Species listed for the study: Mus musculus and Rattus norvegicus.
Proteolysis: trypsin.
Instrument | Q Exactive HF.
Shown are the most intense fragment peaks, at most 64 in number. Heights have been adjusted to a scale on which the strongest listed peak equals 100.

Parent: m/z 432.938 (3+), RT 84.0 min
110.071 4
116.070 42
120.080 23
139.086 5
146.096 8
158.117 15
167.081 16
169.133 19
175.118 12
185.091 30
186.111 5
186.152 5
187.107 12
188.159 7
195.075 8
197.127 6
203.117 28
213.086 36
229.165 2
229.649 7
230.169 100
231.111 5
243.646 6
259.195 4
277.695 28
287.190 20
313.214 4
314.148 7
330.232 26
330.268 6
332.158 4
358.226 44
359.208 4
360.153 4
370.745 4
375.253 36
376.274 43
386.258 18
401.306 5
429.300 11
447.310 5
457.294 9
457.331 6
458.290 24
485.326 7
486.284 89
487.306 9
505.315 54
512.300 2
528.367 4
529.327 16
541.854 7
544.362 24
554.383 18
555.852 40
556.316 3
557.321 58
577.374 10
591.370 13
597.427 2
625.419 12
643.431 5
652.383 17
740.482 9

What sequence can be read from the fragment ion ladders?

A neutral mass of 1295.792 Da follows from the precursor at m/z 432.938 with charge 3+.

From the C-terminus, the y series, with water plus one proton (19.018) as its origin:
y1 116.070: +97.052 = P
y2 187.107: +71.037 = A
y3 544.362: +357.255 = K(+229.16)
y4 643.431: +99.069 = V
y5 740.482: +97.051 = P
Subtracting the last y ion from MH+: 556.32 = a gap of unknown composition

The b series is read from the N-terminus and starts from a proton (1.007):
b1 287.190: +286.183 = G with the terminal +229.16
b2 358.226: +71.036 = A
b3 486.284: +128.058 = Q
b4 557.321: +71.037 = A

(+229.16)-GAQAPVK(+229.16)AP is the matched peptide, and its calculated mass is 1295.797 Da.

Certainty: firm
Marked peaks: 230.169 is intact tag, 486.284 is b3, 557.321 is b4, 358.226 is b2, 116.070 is y1, 555.852 is b7++, 330.232 is a2, 458.290 is a3, 544.362 is y3, 287.190 is b1, 554.383 is internal PVK(+229.16), 529.327 is a4, 591.370 is b8++, 187.107 is y2, 625.419 is y4-H2O, 740.482 is y5, 643.431 is y4, 259.195 is a1, 528.367 is internal VK(+229.16)A, 370.745 is y5++